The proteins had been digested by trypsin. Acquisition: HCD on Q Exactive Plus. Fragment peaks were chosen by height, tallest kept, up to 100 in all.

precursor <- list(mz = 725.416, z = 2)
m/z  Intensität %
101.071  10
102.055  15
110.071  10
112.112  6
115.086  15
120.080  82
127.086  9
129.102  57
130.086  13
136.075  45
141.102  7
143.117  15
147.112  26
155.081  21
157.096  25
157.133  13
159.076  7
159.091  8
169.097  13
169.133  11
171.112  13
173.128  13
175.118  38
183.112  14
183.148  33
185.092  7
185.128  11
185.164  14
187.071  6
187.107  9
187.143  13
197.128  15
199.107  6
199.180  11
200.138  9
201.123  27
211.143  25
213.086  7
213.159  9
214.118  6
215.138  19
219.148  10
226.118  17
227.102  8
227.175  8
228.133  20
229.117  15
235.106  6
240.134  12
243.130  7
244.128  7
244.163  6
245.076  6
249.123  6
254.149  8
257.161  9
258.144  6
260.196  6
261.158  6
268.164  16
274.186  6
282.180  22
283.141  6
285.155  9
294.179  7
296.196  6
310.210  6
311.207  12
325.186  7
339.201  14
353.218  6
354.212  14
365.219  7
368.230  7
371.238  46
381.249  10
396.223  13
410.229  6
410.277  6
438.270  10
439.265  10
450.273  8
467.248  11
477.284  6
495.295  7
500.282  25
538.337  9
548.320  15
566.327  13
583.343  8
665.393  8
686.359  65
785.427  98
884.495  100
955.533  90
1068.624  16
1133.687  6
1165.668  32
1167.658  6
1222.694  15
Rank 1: VGAGPLAVVWEPVR
ID confidence: high
Formula: C68H108N18O17 | Theoretical neutral mass: 1448.8140 Da | Matched intensity: 62% | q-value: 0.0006 | Observed mass: 1448.817 Da | Order taken from the database: V1-G2
Peak assignments: 175.118 (y1), 274.186 (y2), 371.238 (y3), 500.282 (y4), 686.359 (y5), 785.427 (y6), 884.495 (y7), 955.533 (y8), 1068.624 (y9), 1165.668 (y10), 583.343 (y10²⁺), 1222.694 (y11), 157.096 (b2), 228.133 (b3), 285.155 (b4), 495.295 (b6), 566.327 (b7), 665.393 (b8), 257.161 (y2-NH3), 354.212 (y3-NH3), 477.284 (b6-H2O), 548.320 (b7-H2O), 129.102 (a2), 200.138 (a3), 127.086 (GP-CO internal), 143.117 (AV-CO internal), 155.081 (GP internal), 157.133 (LA-CO internal), 169.133 (PV-CO internal), 171.112 (AV internal), 183.148 (PL-CO internal), 185.128 (LA internal), 197.128 (PV internal), 199.107 (EP-CO internal), 211.143 (PL internal), 226.118 (AGP internal), 227.102 (EP internal), 268.164 (GPL internal), 282.180 (PLA internal), 283.141 (GAGP internal), 339.201 (AGPL internal), 381.249 (PLAV internal), 102.055 (imm(E)), 159.091 (imm(W))